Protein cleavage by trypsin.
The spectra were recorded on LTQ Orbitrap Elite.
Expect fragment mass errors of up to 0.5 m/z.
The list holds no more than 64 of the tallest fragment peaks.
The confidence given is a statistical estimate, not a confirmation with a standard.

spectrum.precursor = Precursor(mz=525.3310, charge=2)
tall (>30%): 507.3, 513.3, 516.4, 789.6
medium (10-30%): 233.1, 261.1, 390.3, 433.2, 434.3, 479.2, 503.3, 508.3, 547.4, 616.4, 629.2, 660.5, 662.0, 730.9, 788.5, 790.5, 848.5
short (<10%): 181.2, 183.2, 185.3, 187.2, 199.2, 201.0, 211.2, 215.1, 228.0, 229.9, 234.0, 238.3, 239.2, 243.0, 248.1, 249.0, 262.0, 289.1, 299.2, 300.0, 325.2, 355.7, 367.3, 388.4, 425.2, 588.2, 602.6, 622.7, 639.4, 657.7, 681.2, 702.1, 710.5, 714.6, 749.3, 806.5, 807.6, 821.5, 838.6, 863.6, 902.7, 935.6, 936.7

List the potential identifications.
FLELLPVSK[Label:2H(4)] - 99%

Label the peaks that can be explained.
y2 +SK[Label:2H(4)] at 238.3, y4 +PV at 434.3, y5 +L at 547.4, y6 +L at 660.5, y7 +E at 789.6, b2 +FL at 261.1, b3 +E at 390.3, b4 +L at 503.3, b5 +L at 616.4, a2 at 233.1, precursor-H2O^2 at 516.4, y7 13C at 790.5

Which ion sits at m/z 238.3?
m/z 238.3 is y2: the last 2 residues (SK), charge 1+.

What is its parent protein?
Mediator of RNA polymerase II transcription subunit 23 (MED23, Q9ULK4), residues 974 to 982.

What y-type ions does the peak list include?
y2, y4, y5, y6 and y7.

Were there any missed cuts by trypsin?
It has none.